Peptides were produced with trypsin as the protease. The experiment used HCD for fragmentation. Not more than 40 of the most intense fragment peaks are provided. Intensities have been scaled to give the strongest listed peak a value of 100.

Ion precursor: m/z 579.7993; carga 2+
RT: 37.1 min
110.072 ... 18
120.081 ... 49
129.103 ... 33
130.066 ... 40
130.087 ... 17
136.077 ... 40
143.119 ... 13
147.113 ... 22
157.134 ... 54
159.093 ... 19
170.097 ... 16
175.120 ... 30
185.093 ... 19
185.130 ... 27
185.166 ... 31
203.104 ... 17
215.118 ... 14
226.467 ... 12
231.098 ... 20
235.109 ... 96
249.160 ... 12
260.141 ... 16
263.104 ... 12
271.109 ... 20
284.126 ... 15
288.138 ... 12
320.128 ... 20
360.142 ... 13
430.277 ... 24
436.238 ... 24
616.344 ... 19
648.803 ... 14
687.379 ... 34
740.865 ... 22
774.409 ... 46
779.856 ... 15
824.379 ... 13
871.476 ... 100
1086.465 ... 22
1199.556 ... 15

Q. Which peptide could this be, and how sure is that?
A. WTPSAADLAAR
Reliability: 99%
Could also be: n/a

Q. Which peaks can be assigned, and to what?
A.
159.093	imm W
175.120	y(1)
260.141	a(2)
288.138	b(2)
430.277	y(4)
436.238	y(9)^2
616.344	y(6)
687.379	y(7)
774.409	y(8)
824.379	b(8)-18
871.476	y(9)